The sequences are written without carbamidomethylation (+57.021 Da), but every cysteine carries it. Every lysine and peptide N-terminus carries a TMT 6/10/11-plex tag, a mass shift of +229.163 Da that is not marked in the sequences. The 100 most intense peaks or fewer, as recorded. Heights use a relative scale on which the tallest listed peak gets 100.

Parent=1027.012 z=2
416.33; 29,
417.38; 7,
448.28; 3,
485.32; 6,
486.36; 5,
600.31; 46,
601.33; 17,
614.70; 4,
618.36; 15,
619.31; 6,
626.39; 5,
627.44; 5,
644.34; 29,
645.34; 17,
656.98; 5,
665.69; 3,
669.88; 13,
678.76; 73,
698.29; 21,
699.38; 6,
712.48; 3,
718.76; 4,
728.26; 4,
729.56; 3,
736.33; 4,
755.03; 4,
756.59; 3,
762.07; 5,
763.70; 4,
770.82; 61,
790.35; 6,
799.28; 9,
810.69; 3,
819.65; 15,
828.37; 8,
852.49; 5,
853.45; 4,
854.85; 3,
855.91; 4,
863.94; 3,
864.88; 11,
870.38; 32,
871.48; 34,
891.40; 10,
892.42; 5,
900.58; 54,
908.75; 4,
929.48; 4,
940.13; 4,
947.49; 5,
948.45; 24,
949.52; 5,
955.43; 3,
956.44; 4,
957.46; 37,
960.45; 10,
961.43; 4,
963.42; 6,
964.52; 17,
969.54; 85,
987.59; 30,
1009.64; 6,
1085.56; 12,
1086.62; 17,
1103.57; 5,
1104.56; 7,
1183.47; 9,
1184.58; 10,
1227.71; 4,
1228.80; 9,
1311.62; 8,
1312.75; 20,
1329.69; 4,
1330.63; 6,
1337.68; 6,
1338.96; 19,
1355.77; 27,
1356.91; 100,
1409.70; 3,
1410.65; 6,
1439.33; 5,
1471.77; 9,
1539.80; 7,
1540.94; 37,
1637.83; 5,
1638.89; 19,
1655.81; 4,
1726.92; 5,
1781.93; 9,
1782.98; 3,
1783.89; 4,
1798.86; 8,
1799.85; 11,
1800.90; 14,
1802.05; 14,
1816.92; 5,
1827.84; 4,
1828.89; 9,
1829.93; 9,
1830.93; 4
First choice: ADS[+79.9663]DGAKPEPVAMAR
How sure: very high
Monoisotopic mass: 2052.0117 Da
Cleavages seen: 6 of 14
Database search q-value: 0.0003
Protein match: Hepatoma-derived growth factor-related protein 2 (HDGFL2, Q7Z4V5)
Precursor neutral mass: 2052.009 Da
Stretches of unproven order: A1-D2, S3-D4, G5-A6, P8-E9, P10-V11, A12-R15
Fragment ions: 416.33: b2+; 417.38: b2+ isotope; 448.28: y4+; 485.32: b3-H3PO4+; 600.31: b4-H3PO4+; 601.33: b4-H3PO4+ isotope; 626.39: y6-H2O+; 644.34: y6+; 678.76: y11++; 698.29: b4+; 699.38: b4+ isotope; 728.26: b6-H3PO4+; 770.82: y13-H3PO4++; 819.65: y13++; 852.49: y8-H2O+; 870.38: y8+; 1085.56: b7-H3PO4+; 1183.47: b7+; 1227.71: y9+; 1311.62: b9-H3PO4+; 1337.68: y11-H2O+; 1355.77: y11+; 1409.70: b9+; 1539.80: y13-H3PO4+; 1637.83: y13+

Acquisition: Species: Homo sapiens. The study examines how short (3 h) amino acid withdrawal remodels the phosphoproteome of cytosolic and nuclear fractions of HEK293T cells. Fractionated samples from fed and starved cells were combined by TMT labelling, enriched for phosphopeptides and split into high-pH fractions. Sample details: strain: HEK293T; material: cells; extract: phosphopeptide enrichment (Fe-NTA); fraction: 5. Proteins were subjected to digestion with trypsin. Instrument: Orbitrap Fusion Lumos, CID. The fragment scans are low resolution (about ±0.5 m/z).